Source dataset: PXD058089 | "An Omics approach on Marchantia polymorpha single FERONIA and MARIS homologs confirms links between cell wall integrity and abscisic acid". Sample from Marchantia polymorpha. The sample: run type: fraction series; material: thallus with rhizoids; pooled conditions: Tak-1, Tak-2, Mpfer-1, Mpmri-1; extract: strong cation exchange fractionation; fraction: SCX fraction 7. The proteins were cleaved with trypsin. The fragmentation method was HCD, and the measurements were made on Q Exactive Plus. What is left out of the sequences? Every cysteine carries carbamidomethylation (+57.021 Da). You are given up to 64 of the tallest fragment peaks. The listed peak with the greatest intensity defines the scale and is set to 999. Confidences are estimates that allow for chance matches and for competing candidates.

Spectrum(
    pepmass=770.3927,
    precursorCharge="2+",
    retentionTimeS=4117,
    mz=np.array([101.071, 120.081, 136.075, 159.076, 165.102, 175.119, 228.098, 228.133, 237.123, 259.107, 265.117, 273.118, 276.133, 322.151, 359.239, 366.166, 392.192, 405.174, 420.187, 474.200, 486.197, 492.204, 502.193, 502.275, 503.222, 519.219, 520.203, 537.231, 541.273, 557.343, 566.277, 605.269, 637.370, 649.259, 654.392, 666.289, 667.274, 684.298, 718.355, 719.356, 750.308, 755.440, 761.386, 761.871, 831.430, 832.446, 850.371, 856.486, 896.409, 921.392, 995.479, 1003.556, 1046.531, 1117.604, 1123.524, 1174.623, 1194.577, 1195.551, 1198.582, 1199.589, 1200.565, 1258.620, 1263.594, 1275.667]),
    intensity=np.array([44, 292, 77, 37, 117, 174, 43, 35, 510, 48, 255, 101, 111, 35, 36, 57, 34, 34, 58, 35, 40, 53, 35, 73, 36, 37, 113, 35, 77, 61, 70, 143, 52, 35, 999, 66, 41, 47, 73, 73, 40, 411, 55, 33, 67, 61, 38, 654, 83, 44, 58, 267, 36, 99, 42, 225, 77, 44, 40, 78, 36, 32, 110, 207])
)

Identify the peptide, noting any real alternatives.
TYTGNFTTPPTALR
Assignment confidence: confident, 99%

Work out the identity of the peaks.
y1+ = 175.119; y3+ = 359.239; y5+ = 557.343; y6+ = 654.392; y7+ = 755.440; y8+ = 856.486; y9+ = 1003.556; y10+ = 1117.604; y11+ = 1174.623; y12+ = 1275.667; b2+ = 265.117; b3+ = 366.166; b5+ = 537.231; b6+ = 684.298; y6-NH3+ = 637.370; b4-H2O+ = 405.174; b5-H2O+ = 519.219; b5-NH3+ = 520.203; b6-H2O+ = 666.289; b6-NH3+ = 667.274; a2+ = 237.123; prec-H2O++ = 761.386; internal TG = 159.076; internal TGN = 273.118; internal TGNF = 420.187; Imm-F = 120.081; Imm-Y = 136.075

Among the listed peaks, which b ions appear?
b2, b3, b5 and b6.

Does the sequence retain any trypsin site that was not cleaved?
None present.

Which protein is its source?
Uncharacterized protein (AXG93_3556s1030, A0A176WJB8), residues 271 to 284.